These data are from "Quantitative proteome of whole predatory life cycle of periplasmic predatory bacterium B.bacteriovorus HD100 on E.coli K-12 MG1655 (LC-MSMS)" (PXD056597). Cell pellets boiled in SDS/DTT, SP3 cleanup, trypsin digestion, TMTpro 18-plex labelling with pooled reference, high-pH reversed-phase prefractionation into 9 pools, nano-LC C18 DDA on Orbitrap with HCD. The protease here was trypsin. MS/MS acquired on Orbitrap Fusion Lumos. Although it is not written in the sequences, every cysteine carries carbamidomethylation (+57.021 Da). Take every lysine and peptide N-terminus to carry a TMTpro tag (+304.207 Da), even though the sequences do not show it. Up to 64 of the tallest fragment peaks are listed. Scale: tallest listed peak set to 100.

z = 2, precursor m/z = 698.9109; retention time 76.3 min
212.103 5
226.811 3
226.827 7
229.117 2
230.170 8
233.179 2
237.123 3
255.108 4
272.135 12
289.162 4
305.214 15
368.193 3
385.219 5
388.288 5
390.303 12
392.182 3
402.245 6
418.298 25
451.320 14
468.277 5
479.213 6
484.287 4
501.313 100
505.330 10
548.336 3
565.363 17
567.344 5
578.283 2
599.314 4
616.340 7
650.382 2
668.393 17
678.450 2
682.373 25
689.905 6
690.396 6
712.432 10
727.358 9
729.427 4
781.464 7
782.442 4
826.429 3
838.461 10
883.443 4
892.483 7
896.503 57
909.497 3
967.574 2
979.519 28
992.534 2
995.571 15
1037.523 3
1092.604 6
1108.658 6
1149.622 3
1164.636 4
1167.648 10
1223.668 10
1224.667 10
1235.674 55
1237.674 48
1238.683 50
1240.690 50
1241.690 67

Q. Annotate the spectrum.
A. 289.16 [y2 +NR], 402.25 [y3 +L], 501.31 [y4 +V], 616.34 [y5 +D], 729.43 [y6 +I], 892.48 [y7 +Y], 979.52 [y8 +S], 418.30 [b1 +I], 505.33 [b2 +S], 668.39 [b3 +Y], 896.50 [b5 +ID], 995.57 [b6 +V], 1108.66 [b7 +L], 272.14 [y2-NH3], 385.22 [y3-NH3], 484.29 [y4-NH3], 599.31 [y5-NH3], 650.38 [b3-H2O], 390.30 [a1], 967.57 [a6], 689.91 [p-H2O++], 690.40 [p-NH3++], 229.12 [internal ID], 392.18 [internal YID], 479.21 [internal SYID], 305.21 [intact tag]

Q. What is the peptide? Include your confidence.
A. ISYIDVLNR
Conf.: 99%

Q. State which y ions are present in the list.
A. y2, y3, y4, y5, y6, y7 and y8.

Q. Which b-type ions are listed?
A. b1, b2, b3, b5, b6 and b7.

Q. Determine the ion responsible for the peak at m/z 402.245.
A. m/z 402.245 is identified as y3, representing the last 3 residues (LNR), charge 1+.

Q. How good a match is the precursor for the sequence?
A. Expected m/z 698.9096; deviation +1.9 ppm.